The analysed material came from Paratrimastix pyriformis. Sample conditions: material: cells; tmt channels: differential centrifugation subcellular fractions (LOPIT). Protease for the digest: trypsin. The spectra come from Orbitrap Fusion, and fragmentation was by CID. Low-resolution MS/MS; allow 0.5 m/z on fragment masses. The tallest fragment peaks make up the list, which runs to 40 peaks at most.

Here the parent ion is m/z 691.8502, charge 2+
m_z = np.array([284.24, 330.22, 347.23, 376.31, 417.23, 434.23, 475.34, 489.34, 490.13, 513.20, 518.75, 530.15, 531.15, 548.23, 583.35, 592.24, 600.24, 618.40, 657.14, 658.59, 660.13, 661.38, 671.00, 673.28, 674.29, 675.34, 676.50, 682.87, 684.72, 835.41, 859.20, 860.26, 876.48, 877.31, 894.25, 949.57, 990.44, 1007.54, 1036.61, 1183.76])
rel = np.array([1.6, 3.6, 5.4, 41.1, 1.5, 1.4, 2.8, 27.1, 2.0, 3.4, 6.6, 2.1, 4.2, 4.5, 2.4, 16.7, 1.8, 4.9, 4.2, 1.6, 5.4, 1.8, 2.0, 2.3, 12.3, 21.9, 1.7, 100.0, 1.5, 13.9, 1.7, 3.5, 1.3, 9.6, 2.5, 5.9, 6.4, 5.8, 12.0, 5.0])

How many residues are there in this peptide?
Number of residues: 10.

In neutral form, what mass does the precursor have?
It is 1381.686 Da, since (m/z − 1.00728) × 2 gives that value.

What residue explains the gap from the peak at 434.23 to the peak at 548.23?
The two peaks differ by 114.00; this matches asparagine (N), residue mass 114.04.

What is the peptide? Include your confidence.
QAFSNC(+57.02)GEIK(+229.16) - 0.99

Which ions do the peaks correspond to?
376.31 -> y1+ | 489.34 -> y2+ | 618.40 -> y3+ | 675.34 -> y4+ | 835.41 -> y5+ | 949.57 -> y6+ | 475.34 -> y6++ | 1036.61 -> y7+ | 518.75 -> y7++ | 1183.76 -> y8+ | 592.24 -> y8++ | 347.23 -> b3+ | 434.23 -> b4+ | 548.23 -> b5+ | 894.25 -> b8+ | 1007.54 -> b9+ | 583.35 -> y8-H2O++ | 330.22 -> b3-NH3+ | 417.23 -> b4-NH3+ | 530.15 -> b5-H2O+ | 531.15 -> b5-NH3+ | 877.31 -> b8-NH3+ | 990.44 -> b9-NH3+ | 682.87 -> parent-H2O++ | 676.50 -> y4+ M+1

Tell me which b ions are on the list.
b3, b4, b5, b8 and b9.